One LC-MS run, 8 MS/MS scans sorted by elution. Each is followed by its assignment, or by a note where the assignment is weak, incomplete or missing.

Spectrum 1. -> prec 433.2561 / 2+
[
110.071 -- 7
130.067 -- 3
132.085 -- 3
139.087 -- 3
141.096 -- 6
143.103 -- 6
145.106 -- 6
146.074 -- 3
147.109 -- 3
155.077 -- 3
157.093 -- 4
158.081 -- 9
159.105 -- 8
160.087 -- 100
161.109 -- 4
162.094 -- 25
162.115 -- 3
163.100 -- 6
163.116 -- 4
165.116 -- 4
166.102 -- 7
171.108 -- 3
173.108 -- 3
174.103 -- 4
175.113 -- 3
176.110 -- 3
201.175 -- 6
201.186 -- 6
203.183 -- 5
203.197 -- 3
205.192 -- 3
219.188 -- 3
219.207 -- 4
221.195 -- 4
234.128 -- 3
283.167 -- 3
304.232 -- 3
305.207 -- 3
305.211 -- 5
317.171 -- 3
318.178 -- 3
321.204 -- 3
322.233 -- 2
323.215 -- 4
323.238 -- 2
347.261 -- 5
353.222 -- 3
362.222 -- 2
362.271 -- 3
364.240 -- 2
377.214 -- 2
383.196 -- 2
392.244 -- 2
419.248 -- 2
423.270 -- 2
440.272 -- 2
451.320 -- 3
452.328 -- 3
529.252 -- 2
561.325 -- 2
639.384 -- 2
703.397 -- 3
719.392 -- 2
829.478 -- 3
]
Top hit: no reliable match
Measured neutral mass: 864.498 Da

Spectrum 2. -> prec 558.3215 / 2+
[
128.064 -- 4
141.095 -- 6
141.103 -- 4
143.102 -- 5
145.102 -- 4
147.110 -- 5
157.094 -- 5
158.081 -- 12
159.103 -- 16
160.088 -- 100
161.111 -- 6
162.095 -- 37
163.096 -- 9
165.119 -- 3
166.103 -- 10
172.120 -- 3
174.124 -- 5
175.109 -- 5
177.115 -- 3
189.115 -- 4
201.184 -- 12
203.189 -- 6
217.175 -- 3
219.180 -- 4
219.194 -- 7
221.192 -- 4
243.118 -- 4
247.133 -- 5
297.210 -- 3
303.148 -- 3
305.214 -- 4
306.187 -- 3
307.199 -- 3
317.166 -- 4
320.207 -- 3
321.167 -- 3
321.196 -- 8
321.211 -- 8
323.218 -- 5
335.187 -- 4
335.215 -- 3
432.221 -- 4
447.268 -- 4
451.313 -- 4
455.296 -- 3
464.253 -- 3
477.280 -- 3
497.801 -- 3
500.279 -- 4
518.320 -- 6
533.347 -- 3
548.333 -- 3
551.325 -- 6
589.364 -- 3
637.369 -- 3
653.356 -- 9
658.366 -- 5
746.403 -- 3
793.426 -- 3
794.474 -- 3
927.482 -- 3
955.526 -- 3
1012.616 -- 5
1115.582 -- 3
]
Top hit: unidentified
Measured neutral mass: 1114.628 Da

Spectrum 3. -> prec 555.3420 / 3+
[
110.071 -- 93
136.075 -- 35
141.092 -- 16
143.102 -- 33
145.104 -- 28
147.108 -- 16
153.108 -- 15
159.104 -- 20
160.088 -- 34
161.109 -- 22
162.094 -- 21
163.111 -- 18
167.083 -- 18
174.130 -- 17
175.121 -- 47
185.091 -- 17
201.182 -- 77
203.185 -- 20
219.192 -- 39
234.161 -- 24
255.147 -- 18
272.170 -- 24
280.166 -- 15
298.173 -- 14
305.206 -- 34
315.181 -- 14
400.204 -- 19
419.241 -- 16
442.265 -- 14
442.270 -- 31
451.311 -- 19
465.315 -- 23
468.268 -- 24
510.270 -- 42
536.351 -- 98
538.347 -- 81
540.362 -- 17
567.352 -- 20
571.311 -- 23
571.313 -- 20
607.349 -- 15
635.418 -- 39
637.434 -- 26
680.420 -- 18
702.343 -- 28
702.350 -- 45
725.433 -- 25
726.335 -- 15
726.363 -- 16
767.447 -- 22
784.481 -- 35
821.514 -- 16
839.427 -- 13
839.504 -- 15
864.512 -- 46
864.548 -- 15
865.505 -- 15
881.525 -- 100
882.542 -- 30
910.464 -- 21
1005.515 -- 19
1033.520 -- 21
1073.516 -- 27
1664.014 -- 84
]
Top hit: unassigned
Measured neutral mass: 1663.004 Da

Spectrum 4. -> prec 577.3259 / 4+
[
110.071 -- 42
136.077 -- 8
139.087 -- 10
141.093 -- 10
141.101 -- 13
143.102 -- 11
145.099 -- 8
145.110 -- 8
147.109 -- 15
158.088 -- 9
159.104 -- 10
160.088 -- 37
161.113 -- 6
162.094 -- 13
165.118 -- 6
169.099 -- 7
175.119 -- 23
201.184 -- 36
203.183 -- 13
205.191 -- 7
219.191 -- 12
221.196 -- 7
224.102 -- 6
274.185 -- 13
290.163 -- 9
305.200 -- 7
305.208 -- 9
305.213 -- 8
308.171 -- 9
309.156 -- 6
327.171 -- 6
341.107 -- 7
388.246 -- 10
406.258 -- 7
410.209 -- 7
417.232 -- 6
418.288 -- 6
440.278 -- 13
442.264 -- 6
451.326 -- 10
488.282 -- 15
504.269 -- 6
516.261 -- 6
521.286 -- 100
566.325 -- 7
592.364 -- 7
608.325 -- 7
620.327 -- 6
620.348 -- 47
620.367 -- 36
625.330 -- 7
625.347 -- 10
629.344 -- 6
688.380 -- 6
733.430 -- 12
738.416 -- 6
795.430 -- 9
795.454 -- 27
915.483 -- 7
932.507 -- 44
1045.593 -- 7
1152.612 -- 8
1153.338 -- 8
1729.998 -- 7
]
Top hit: [+304.2054]-TDVLTPAGTTIHGLHALER
ID confidence: 99%
Modified residues: an iTRAQ 8-plex tag on the N-terminus
Matched intensity: 45%
Bonds covered: 12 of 18
Species: Mus musculus
Measured neutral mass: 2305.274 Da
Matched peaks: 521.29 (b2) | 620.35 (b3) | 932.51 (y8) | 110.07 (Imm-H) | 795.45 (y7) | 175.12 (y1) | 488.28 (y4) | 733.43 (b4) | 625.35 (y5) | 308.17 (internal IHG) | 305.21 (intact tag) | 915.48 (y8-NH3) | 592.36 (a3) | 1045.59 (y9) | 608.33 (y5-NH3) | 406.26 (b1) | 738.42 (y6) | 688.38 (y13++)

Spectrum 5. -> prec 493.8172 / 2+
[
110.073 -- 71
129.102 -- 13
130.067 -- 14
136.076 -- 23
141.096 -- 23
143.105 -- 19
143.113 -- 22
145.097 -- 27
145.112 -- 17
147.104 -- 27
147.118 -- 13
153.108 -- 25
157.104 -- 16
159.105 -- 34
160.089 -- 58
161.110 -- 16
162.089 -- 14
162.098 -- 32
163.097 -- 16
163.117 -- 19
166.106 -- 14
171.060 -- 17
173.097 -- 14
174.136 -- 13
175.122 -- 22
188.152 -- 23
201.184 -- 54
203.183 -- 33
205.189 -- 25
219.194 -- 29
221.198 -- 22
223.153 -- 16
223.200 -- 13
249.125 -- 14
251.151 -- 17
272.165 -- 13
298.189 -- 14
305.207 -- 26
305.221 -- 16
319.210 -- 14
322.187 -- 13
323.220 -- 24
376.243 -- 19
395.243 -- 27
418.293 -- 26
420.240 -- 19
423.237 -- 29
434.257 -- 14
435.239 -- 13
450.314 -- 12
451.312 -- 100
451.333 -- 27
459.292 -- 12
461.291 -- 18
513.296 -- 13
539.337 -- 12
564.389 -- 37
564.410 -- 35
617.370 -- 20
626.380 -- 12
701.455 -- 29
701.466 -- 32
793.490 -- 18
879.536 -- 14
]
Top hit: no reliable match
Measured neutral mass: 985.620 Da

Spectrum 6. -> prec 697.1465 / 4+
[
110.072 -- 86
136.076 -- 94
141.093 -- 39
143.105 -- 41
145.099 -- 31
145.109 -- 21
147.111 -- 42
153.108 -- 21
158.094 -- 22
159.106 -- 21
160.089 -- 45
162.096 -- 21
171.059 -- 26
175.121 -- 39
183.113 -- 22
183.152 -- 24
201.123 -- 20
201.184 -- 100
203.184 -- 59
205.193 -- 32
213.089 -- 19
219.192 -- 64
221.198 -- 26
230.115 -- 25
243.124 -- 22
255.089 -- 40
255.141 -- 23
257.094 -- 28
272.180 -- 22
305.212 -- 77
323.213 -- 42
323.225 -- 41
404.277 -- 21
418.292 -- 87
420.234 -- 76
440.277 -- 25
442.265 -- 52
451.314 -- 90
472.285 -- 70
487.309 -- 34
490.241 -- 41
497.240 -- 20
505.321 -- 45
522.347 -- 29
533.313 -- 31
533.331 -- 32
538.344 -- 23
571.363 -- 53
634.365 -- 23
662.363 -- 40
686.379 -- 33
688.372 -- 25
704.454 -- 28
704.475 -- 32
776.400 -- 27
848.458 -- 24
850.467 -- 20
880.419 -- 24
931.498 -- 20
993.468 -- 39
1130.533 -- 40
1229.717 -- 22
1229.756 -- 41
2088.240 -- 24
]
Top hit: not identified
Measured neutral mass: 2784.557 Da

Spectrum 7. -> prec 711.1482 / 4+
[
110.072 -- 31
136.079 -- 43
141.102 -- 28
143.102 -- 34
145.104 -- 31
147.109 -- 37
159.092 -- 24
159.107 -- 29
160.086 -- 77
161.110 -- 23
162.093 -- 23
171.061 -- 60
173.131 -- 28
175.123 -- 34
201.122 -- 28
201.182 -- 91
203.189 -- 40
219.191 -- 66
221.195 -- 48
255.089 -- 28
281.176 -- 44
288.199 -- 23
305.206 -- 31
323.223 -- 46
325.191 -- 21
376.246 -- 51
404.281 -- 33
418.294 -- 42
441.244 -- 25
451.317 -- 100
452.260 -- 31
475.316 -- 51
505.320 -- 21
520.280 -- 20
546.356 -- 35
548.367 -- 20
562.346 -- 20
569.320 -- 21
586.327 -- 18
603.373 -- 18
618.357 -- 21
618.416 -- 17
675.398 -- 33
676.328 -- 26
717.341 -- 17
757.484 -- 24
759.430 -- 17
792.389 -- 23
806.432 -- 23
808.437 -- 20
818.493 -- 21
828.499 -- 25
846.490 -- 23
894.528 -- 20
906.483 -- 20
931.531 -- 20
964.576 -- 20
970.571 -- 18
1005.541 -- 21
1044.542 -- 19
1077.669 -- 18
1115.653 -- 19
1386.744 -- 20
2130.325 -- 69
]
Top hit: no peptide assigned
Measured neutral mass: 2840.564 Da

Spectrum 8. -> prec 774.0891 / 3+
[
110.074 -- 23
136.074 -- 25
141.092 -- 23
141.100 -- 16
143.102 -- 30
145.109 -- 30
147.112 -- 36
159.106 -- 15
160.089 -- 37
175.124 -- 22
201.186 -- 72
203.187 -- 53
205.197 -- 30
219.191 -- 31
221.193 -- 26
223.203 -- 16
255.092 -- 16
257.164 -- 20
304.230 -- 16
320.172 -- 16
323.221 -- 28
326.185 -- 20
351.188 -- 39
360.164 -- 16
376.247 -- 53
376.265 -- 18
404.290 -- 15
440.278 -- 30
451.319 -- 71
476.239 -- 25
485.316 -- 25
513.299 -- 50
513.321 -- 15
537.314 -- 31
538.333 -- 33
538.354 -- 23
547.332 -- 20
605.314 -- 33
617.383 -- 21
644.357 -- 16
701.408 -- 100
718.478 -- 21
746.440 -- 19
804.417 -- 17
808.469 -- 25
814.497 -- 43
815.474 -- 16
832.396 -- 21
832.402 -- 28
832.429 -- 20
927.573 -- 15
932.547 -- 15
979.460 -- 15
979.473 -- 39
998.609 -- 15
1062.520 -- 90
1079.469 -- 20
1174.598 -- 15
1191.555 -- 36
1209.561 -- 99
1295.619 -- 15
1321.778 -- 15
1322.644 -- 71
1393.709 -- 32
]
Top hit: [+304.2054]-AHMGMFTELAILYSK[+304.2054]
ID confidence: 99%
Modified residues: an iTRAQ 8-plex tag on the N-terminus and an iTRAQ 8-plex tag on K15
Matched intensity: 46%
Bonds covered: 13 of 14
Measured neutral mass: 2319.245 Da
Matched peaks: 701.41 (y3) | 1209.56 (b8) | 1062.52 (b7-H2O) | 451.32 (y1) | 1322.64 (b9) | 376.25 (b1) | 513.30 (b2) | 814.50 (y4) | 351.19 (b4++) | 979.47 (b6) | 1191.56 (b8-H2O) | 1393.71 (b10) | 832.40 (b5) | 136.07 (Imm-Y) | 485.32 (a2) | 538.35 (y2) | 110.07 (Imm-H) | 644.36 (b3) | 927.57 (y5) | 998.61 (y6)

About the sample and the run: The biological material was derived from Mus musculus. Experimental condition: material: cultured fibroblast cells; time: 24 h treatment; medium: DMEM with 10% fetal bovine serum; mixed in run: normal NIH-3T3 and Ras-transformed NIH-3T3 cells treated with vehicle (DMSO), geldanamycin, PU-H71 or pochoxime A. Protease: trypsin. MS instrument: TripleTOF 5600.